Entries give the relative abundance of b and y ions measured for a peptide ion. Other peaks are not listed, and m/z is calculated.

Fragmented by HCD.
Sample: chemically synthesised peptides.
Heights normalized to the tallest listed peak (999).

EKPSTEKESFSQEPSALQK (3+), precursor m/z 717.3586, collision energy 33
147.113 155 y1
258.145 178 b2
275.171 144 y2
322.192 55 y6++
388.255 122 y3
459.293 89 y4
543.277 166 b5
546.325 67 y5
625.799 55 b11++
643.377 999 y6
772.420 233 y7
846.392 78 b15++
898.439 89 y16++
900.479 111 y8
938.452 144 b17++
946.965 633 y17++
987.511 222 y9
1221.611 133 y11
1350.654 178 y12
1478.749 89 y13

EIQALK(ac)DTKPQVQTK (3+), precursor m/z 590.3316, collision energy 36
147.113 90 y1
243.134 50 b2
248.160 200 y2
350.703 90 y6++
371.193 40 b3
376.219 100 y3
414.751 30 y7++
442.230 20 b4
465.274 100 y8++
475.287 130 y4
522.788 110 y9++
603.346 40 y5
607.841 420 y10++
664.383 240 y11++
699.901 240 y12++
700.399 999 y6
763.930 40 y13++
828.494 100 y7
929.541 160 y8
1044.568 270 y9
1214.674 100 y10
1327.758 20 y11

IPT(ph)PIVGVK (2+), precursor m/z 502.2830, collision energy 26
147.113 50 y1
211.144 40 b2
303.203 20 y3
306.708 20 y6++
392.158 90 b3
402.271 20 y4
445.741 999 y8++
612.408 220 y6
857.453 10 b8
890.475 80 y8

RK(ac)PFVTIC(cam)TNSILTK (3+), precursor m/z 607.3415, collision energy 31
147.113 160 y1
248.160 140 y2
286.171 40 b4++
327.214 130 b2
335.705 40 b5++
361.245 130 y3
386.229 340 b6++
468.745 100 y8++
474.329 40 y4
522.787 30 b8++
525.287 30 y9++
561.361 60 y5
571.335 649 b4
670.404 539 b5
673.848 40 b11++
675.404 200 y6
771.451 759 b6
776.451 410 y7
884.535 290 b7
936.482 999 y8
1044.566 70 b8
1049.566 190 y9
1150.614 110 y10

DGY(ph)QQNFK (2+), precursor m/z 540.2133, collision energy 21
147.113 559 y1
173.056 230 b2
294.181 649 y2
408.224 619 y3
416.085 759 b3
454.189 400 y6++
482.700 649 y7++
536.283 799 y4
544.144 370 b4
664.341 999 y5
672.203 200 b5
786.245 200 b6
907.371 430 y6
933.314 230 b7

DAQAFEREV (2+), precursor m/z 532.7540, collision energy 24
118.086 90 y1
187.071 240 b2
247.129 50 y2
315.130 360 b3
340.174 40 y5++
386.167 240 b4
403.230 120 y3
439.722 200 y7++
679.341 659 y5
750.378 999 y6
818.379 70 b7
878.437 190 y7
947.422 90 b8